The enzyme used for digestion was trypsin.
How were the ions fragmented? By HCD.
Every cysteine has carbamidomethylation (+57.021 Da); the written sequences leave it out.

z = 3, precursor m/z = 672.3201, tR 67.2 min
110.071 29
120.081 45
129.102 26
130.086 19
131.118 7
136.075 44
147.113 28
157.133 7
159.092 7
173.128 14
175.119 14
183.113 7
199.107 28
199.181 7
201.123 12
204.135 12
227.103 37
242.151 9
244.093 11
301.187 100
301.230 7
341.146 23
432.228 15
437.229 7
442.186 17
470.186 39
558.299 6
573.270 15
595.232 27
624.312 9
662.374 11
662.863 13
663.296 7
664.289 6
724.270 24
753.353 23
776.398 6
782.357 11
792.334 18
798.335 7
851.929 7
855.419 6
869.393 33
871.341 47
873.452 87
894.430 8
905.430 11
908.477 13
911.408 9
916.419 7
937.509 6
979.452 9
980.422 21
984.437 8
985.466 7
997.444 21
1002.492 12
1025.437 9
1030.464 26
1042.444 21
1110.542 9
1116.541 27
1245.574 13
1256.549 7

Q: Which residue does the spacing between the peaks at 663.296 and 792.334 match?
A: Between the peaks lies a gap of 129.038, matching glutamate (E), for which the residue mass is 129.043.

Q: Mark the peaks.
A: 147.113 [y1 +K]; 782.357 [y6]; 869.393 [y7 +S]; 997.444 [y8 +Q]; 1110.542 [y9 +I]; 242.151 [b2 +LQ]; 663.296 [b5 +EYE]; 792.334 [b6 +E]; 905.430 [b7 +I]; 129.102 [y1-H2O]; 130.086 [y1-NH3]; 664.289 [y5-NH3]; 979.452 [y8-H2O]; 980.422 [y8-NH3]; 120.081 [immonium F]; 136.075 [immonium Y]

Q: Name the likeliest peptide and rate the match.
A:
#1 LQEYEEIIQSTEEFEK [secure, 99%]